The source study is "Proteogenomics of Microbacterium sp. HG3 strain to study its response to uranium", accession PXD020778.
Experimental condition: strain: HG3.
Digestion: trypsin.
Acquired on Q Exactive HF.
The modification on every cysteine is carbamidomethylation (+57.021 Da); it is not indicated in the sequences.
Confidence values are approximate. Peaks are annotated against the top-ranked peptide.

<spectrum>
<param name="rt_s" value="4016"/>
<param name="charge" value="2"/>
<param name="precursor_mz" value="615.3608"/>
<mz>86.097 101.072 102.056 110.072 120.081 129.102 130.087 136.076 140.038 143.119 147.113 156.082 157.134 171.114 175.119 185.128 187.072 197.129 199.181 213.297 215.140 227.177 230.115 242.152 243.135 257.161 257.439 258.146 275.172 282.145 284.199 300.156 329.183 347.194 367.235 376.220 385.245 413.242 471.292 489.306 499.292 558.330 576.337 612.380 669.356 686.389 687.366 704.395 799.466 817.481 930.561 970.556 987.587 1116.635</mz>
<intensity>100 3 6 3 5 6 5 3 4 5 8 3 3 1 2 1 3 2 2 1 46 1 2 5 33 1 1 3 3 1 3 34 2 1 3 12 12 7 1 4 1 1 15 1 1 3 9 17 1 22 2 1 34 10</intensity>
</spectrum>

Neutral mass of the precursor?
A neutral mass of 1228.707 Da follows from (m/z − 1.00728) × 2.

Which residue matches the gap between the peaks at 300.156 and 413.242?
Delta = 113.086; match: leucine or isoleucine (L/I) (residue mass 113.084).

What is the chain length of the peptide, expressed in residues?
The peptide has 11 residues.

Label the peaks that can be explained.
86.097: imm L/I, 215.140: a2, 300.156: b3, 987.587: y9, 243.135: b2, 817.481: y7, 704.395: y6, 576.337: y5, 376.220: y3, 385.245: a4, 1116.635: y10, 687.366: y6-NH3, 147.113: y1, 413.242: b4, 129.102: y1-H2O, 102.056: imm E, 143.119: GL-CO internal, 242.152: IQ internal, 130.087: y1-NH3, 489.306: y4, 275.172: y2, 187.072: EG internal, 258.146: y2-NH3, 686.389: y6-H2O, 284.199: GLI internal, 101.072: imm Q, 230.115: TQ internal, 199.181: LI-CO internal, 329.183: IQS internal, 930.561: y8, 558.330: y5-H2O, 227.177: LI internal, 171.114: GL internal, 799.466: y7-H2O, 257.161: y2-H2O, 970.556: y9-NH3, 471.292: y4-H2O, 282.145: b3-H2O

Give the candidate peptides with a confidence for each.
#1 IEGLIQSLTQK	high

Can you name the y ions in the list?
y1, y2, y3, y4, y5, y6, y7, y8, y9 and y10.

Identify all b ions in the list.
b2, b3 and b4.

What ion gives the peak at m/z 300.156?
That's b3 at m/z 300.156, in other words the first 3 residues (IEG), charge 1+.

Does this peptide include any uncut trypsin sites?
Zero missed sites.